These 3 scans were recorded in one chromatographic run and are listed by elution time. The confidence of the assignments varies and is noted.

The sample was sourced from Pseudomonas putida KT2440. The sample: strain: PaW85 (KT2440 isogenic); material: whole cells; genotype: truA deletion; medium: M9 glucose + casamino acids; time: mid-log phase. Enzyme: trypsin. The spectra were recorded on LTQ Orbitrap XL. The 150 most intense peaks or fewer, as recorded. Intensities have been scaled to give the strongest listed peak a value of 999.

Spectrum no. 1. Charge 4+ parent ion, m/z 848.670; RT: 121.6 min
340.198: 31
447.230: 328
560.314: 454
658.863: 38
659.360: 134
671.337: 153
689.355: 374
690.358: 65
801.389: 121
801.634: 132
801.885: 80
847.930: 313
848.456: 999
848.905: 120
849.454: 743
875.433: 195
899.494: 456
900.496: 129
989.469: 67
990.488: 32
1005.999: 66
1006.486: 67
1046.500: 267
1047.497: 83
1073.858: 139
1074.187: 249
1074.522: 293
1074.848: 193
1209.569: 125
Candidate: AVPNKVSISGHTDAKPYAGTGEYGNWELSANR at M+2
P(correct): 80%
Alternative assignments: AVPNKISISGHTDAKPYSGTGDFGNWELSANR at M+2 (confidence 5%); something else (confidence 15%)
The fragments do not clearly separate these candidates.
Precursor neutral mass: 3390.651 Da (M+2 peak)
Interpreted peaks (first sequence): y5 = 560.314, y6 = 689.355, y4 = 447.230, y30^3 13C2 = 1074.522, y9 = 1046.500, y30^3 13C = 1074.187, y7 = 875.433, y30^3 13C3 = 1074.848, y6-18 = 671.337, y30^3 = 1073.858, y10 = 1209.569, y9 13C = 1047.497, y8 = 989.469, y6 13C = 690.358, int PNK = 340.198

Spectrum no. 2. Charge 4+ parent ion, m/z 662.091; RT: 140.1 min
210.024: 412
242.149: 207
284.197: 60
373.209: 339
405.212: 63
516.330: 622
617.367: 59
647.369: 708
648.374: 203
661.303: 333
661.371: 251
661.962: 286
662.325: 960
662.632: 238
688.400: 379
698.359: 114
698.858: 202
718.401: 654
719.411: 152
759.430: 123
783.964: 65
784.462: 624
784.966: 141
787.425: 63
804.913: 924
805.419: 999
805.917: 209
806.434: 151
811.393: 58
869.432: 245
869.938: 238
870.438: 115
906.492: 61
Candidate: RIVFMASTEGGVDIEKVAHETPEK at M+2
P(correct): 75%
Alternative assignments: RIVFMASTEGGVDIEKIAHDTPEK at M+2 (confidence 15%)
The fragments do not clearly separate these candidates.
Precursor neutral mass: 2644.335 Da (M+2 peak)
Interpreted peaks (first sequence): y15^2 13C = 805.419, y15^2 = 804.913, b5 = 647.369, b6 = 718.401, b4 = 516.330, y3 = 373.209, y16^2 = 869.432, y16^2 13C = 869.938, y15^2 13C2 = 805.917, b5 13C = 648.374, y12^2 13C = 698.858, b6 13C = 719.411, y16^2 13C2 = 870.438, y12^2 = 698.359, b7-18 = 787.425, b8 = 906.492, y7 = 811.393

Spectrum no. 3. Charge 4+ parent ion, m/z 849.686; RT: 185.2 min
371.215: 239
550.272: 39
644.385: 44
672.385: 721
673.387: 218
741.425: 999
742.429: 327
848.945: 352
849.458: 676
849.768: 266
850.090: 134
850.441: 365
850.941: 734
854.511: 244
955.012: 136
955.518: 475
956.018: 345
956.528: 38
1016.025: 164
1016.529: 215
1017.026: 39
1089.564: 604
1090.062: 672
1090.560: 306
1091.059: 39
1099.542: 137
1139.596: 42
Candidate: VRVVSMPC[Carbamidomethyl]TSVFDAQDAAYKQSVLPLEVGAR at M+2
P(correct): 30%
Alternative assignments: VRVVSMPC[Carbamidomethyl]TSVFDAQDAAYKQSVLPVEVAAR at M+2 (confidence 30%); something else (confidence 40%)
The fragments do not clearly separate these candidates.
Precursor neutral mass: 3394.715 Da (M+2 peak)
Interpreted peaks (first sequence): y7 = 741.425, b6 = 672.385, y20^2 13C = 1090.062, y20^2 = 1089.564, y7 13C = 742.429, y20^2 13C2 = 1090.560, y8 = 854.511, y7^2 = 371.215, b6 13C = 673.387, y19^2 13C = 1016.529, y19^2 = 1016.025, b10-18 = 1099.542, y19^2 13C2 = 1017.026, y20^2 13C3 = 1091.059, b10-18^2 = 550.272